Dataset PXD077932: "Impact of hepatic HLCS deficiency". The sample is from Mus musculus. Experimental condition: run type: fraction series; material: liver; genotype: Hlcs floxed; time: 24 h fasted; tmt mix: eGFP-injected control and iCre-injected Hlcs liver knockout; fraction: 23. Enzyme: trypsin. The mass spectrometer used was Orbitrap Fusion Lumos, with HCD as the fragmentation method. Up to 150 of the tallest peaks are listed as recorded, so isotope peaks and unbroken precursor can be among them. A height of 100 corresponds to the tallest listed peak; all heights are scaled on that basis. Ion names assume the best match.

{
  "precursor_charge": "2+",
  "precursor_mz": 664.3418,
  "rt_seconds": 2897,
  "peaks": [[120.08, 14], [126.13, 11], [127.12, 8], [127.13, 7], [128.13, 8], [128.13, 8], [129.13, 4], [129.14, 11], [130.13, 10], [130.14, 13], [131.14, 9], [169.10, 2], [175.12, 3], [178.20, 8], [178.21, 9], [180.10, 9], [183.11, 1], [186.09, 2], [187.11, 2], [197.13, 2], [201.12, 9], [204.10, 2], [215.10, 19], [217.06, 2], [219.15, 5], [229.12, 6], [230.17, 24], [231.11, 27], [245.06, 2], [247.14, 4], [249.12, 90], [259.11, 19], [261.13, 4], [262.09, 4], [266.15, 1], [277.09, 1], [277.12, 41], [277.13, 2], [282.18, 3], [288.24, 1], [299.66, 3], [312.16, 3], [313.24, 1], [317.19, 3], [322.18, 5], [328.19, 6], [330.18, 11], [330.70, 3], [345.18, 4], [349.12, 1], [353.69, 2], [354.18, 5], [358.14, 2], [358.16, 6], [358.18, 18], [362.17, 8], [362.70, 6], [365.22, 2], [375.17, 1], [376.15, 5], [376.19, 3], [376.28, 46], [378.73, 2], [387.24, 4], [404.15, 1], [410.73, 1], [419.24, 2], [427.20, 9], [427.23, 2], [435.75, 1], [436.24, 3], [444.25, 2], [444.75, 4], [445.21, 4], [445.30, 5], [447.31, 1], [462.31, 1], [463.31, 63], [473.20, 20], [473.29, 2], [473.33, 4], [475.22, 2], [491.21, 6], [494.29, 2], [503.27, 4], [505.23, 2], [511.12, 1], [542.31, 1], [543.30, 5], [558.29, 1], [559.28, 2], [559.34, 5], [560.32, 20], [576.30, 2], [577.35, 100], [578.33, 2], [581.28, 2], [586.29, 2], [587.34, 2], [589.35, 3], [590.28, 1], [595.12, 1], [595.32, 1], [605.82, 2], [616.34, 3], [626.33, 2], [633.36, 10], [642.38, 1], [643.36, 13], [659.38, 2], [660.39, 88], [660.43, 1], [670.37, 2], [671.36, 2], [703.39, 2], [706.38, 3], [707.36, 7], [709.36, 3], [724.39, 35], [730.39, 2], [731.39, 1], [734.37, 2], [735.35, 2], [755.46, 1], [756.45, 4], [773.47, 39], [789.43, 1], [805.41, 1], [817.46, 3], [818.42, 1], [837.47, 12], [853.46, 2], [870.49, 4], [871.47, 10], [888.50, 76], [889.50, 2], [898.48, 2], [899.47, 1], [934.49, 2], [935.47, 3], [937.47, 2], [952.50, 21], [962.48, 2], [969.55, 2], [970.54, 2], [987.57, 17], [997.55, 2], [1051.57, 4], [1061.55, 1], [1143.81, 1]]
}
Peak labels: y1 +K[TMT6plex] (376.28); y2 +S (463.31); y3 +N (577.35); y4 +M[Oxidation] (724.39); y4++ (362.70); y5 +L (837.47); y5++ (419.24); y6 +D (952.50); y7 +V (1051.57); b2 +EF (277.12); b3 +V (376.19); b4 +D (491.21); y2-H2O (445.30); y3-H2O (559.34); y3-NH3 (560.32); y4-CH4SO (660.39); y4-H2O (706.38); y4-NH3 (707.36); y4-CH4SO++ (330.70); y4-H2O++ (353.69); y4-NH3++ (354.18); y5-CH4SO (773.47); y5-CH4SO++ (387.24); y5-NH3++ (410.73); y6-CH4SO (888.50); y6-H2O (934.49); y6-NH3 (935.47); y7-CH4SO (987.57); b2-H2O (259.11); b3-H2O (358.18); b4-H2O (473.20); b5-H2O (586.29); a2 (249.12); int(VD-CO) (187.11); int(DL-CO) (201.12); int(VD) (215.10); int(FV-CO) (219.15); int(DL) (229.12); int(FV) (247.14); int(LM[Oxidation]) (261.13); int(M[Oxidation]N) (262.09); int(VDL) (328.19); int(M[Oxidation]NS) (349.12); int(FVD) (362.17); int(LM[Oxidation]N) (375.17); int(DLM[Oxidation]) (376.15); int(VDLM[Oxidation]) (475.22); F immonium (120.08); tag ion (230.17); reporter ion (126.13); reporter ion (127.12); reporter ion (127.13); reporter ion (128.13); reporter ion (128.13); reporter ion (129.13); reporter ion (129.14); reporter ion (130.13); reporter ion (130.14); reporter ion (131.14); y6-CH4SO 13C (889.50)
Best candidate: EFVDLM[Oxidation]NSK[TMT6plex] (prob. 99%)
PTMs: oxidation on M6 and a TMT 6/10/11-plex tag on K9; Molecular formula: C55[13C]4H95N12[15N]O19S; Calculated mass: 1326.6692 Da; Precursor mass error: -0.1 ppm; Share of listed intensity explained: 77%; Source protein: Gamma-butyrobetaine dioxygenase (Bbox1, Q924Y0); Residues: 316-324